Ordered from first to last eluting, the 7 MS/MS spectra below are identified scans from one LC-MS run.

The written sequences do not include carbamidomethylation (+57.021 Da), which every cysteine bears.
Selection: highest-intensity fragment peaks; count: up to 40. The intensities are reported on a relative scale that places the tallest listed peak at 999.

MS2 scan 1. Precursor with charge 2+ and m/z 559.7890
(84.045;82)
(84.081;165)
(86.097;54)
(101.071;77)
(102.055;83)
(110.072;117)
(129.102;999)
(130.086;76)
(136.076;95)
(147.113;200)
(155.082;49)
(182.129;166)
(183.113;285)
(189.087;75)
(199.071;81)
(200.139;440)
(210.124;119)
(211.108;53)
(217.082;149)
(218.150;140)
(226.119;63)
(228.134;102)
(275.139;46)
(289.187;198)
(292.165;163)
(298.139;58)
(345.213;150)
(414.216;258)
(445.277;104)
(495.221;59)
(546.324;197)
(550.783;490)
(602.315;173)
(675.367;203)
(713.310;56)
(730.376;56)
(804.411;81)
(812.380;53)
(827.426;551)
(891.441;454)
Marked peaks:
y1 +K: 147.113
y2 +A: 218.150
y3 +A: 289.187
y5 +GV: 445.277
y6 +T: 546.324
y7 +E: 675.367
y8 +E: 804.411
y9 +S: 891.441
b2 +QV: 228.134
y1-H2O: 129.102
y1-NH3: 130.086
b2-H2O: 210.124
b2-NH3: 211.108
b3-NH3: 298.139
b7-H2O: 713.310
b8-H2O: 812.380
a1: 101.071
a2: 200.139
prec-H2O 2+: 550.783
internal SE-CO: 189.087
internal SE-H2O: 199.071
internal SE: 217.082
immonium E-H2O: 84.045
immonium K-NH3: 84.081
immonium E: 102.055
Sequences that fit:
1. QVSEETGVAAK	99%
Explained intensity: 67% | Order not fixed by the main ion series: Q1-V2, G7-V8

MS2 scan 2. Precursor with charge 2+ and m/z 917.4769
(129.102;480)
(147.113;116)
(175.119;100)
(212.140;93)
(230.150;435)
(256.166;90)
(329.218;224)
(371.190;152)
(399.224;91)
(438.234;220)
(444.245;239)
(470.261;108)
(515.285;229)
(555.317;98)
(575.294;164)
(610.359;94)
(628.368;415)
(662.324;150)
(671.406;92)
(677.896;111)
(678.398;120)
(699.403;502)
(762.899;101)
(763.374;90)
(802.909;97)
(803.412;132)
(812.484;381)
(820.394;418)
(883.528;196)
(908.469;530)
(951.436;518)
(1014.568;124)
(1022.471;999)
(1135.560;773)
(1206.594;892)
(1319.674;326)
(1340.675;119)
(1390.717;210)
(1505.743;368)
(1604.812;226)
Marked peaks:
y1 +K: 147.113
y4 +GAY: 438.234
y5 +H: 575.294
y6 +S: 662.324
y7 +T: 763.374
y8 +G: 820.394
y9 +M: 951.436
y10 +A: 1022.471
y11 +I: 1135.560
y12 +A: 1206.594
y13 +L: 1319.674
y14 +A: 1390.717
y15 +D: 1505.743
y16 +V: 1604.812
y16 2+: 802.909
b2 +TK: 230.150
b3 +V: 329.218
b4 +D: 444.245
b5 +A: 515.285
b6 +L: 628.368
b7 +A: 699.403
b8 +I: 812.484
b9 +A: 883.528
b10 +M: 1014.568
b16 2+: 762.899
y1-H2O: 129.102
b2-H2O: 212.140
b6-H2O: 610.359
a7: 671.406
prec-H2O 2+: 908.469
internal ALA: 256.166
internal DALA: 371.190
internal VDAL: 399.224
y16 2+ iso1: 803.412
Sequences that fit:
1. TKVDALAIAMGTSHGAYK	99%
Explained intensity: 94% | Order not fixed by the main ion series: T1-K2, G15-A16

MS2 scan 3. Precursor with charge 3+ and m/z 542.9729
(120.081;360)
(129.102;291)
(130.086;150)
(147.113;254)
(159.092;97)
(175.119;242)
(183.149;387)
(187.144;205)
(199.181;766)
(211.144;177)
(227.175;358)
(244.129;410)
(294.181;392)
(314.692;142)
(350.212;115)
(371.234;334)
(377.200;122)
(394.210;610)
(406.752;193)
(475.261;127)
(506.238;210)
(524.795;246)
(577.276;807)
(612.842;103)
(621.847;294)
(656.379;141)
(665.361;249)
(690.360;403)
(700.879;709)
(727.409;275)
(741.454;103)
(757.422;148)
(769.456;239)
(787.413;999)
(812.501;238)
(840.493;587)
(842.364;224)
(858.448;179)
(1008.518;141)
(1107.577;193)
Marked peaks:
y1 +R: 175.119
y3 +AM: 377.200
y4 +E: 506.238
y5 +A: 577.276
y6 +L: 690.360
y7 +P: 787.413
y7 2+: 394.210
y8 +A: 858.448
b5: 656.379
b6 +L: 769.456
b7 +A: 840.493
a7: 812.501
Sequences that fit:
1. KREELLAPLAEAMR	99%
Explained intensity: 39% | Order not fixed by the main ion series: K1-L5, A12-M13

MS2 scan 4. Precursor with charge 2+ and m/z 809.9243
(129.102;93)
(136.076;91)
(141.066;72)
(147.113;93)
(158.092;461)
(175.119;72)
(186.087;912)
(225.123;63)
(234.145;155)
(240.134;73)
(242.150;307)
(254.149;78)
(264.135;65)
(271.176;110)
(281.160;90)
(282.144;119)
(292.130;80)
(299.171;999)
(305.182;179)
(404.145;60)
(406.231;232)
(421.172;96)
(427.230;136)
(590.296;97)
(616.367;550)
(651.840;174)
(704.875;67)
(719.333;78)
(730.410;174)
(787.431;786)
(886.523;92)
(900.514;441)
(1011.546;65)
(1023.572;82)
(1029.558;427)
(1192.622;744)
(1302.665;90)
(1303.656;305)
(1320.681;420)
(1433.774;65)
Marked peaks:
y1 +K: 147.113
y2 +S: 234.145
y3 +A: 305.182
y4 +T: 406.231
y6 +PL: 616.367
y7 +N: 730.410
y8 +G: 787.431
y9 +I: 900.514
y10 +E: 1029.558
y11 +Y: 1192.622
y12 +Q: 1320.681
y13 +I: 1433.774
b2 +NA: 186.087
b3 +I: 299.171
b4 +Q: 427.230
b5 +Y: 590.296
b6 +E: 719.333
y1-H2O: 129.102
y10-H2O: 1011.546
y12-H2O: 1302.665
y12-NH3: 1303.656
y12-H2O 2+: 651.840
b3-H2O: 281.160
b3-NH3: 282.144
a2: 158.092
a3: 271.176
internal IQ: 242.150
internal QY-CO: 264.135
internal QY: 292.130
internal QYE: 421.172
immonium Y: 136.076
Sequences that fit:
1. NAIQYEIGNPLTASK	99%
Explained intensity: 93% | Order not fixed by the main ion series: N1-A2, P10-L11

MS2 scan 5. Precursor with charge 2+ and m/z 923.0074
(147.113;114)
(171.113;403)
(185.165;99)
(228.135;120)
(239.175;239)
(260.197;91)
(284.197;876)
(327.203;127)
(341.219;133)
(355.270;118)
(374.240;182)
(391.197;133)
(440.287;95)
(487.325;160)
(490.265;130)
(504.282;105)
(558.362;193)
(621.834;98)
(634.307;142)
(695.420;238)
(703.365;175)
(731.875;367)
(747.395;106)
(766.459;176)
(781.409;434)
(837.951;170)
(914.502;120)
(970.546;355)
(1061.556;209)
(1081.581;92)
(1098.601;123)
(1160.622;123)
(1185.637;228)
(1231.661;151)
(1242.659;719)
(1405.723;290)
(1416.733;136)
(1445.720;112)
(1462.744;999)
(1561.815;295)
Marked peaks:
y1 +K: 147.113
y2 +L: 260.197
y3 +N: 374.240
y4 +L: 487.325
y5 +A: 558.362
y6 +H: 695.420
y7 +A: 766.459
y9 +GF: 970.546
y10 +Q: 1098.601
y11 +S: 1185.637
y12 +G: 1242.659
y12 2+: 621.834
y13 +Y: 1405.723
y13 2+: 703.365
y14 +G: 1462.744
y14 2+: 731.875
y15 +V: 1561.815
y15 2+: 781.409
y16 2+ +I: 837.951
b2 +VA: 171.113
b3 +I: 284.197
b5 +VG: 440.287
y10-NH3: 1081.581
y14-NH3: 1445.720
internal LN: 228.135
internal LNL: 341.219
Sequences that fit:
1. VAIVGYGSQGFAHALNLK	99%
Explained intensity: 79% | Order not fixed by the main ion series: V1-A2, G10-F11

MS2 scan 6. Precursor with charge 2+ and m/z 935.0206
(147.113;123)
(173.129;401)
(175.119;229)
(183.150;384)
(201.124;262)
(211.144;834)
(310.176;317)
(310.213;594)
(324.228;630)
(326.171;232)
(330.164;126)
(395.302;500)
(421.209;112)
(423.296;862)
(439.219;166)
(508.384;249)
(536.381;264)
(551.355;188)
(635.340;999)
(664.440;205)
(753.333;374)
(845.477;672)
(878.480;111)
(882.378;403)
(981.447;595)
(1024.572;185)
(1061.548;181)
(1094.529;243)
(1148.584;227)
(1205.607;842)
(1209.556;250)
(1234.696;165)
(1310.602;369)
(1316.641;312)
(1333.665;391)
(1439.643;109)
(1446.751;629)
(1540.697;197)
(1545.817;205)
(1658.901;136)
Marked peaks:
y1 +K: 147.113
y2 +Y: 310.176
y3 +E: 439.219
y5 +PV: 635.340
y7 +PL: 845.477
y9 +SE: 1061.548
y10 +S: 1148.584
y11 +G: 1205.607
y12 +Q: 1333.665
y13 +L: 1446.751
y14 +V: 1545.817
y15 +L: 1658.901
y16 2+ +P: 878.480
b2 +LP: 211.144
b3 +L: 324.228
b4 +V: 423.296
b5 +L: 536.381
b6 +Q: 664.440
b10: 1024.572
b12 +PL: 1234.696
y3-H2O: 421.209
y12-NH3: 1316.641
a2: 183.150
a4: 395.302
a5: 508.384
internal PLV: 310.213
internal PVE: 326.171
internal PLVLQ: 551.355
Sequences that fit:
1. LPLVLQGSSEPLPVEYK	99%
Explained intensity: 75% | Order not fixed by the main ion series: S9-E10, P11-L12, P13-V14

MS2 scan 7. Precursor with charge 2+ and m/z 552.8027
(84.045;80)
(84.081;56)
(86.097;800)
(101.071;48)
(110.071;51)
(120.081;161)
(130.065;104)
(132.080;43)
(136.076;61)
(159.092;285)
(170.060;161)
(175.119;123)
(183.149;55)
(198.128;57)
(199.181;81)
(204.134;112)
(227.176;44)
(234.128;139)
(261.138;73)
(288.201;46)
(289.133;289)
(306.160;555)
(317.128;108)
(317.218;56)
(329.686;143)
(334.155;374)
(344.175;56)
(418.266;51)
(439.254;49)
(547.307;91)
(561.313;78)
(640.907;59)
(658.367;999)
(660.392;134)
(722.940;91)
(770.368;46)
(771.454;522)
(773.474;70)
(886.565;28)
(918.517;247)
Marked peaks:
y1 +R: 175.119
y4 +SIW: 561.313
y5 +P: 658.367
y5 2+: 329.686
y6 +L: 771.454
y7 +F: 918.517
b2 +WF: 334.155
y2-NH3: 344.175
a2: 306.160
immonium L/I: 86.097
immonium F: 120.081
immonium W: 159.092
Sequences that fit:
1. WFLPSIWR	99%
Explained intensity: 66% | Order not fixed by the main ion series: S5-W7

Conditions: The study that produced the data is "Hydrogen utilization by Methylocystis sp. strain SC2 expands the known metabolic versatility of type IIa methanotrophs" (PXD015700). Sample from Methylocystis hydrogenophila. Recorded for this sample: strain: SC2; material: cells. Proteolysis was carried out with trypsin. MS instrument: Q Exactive.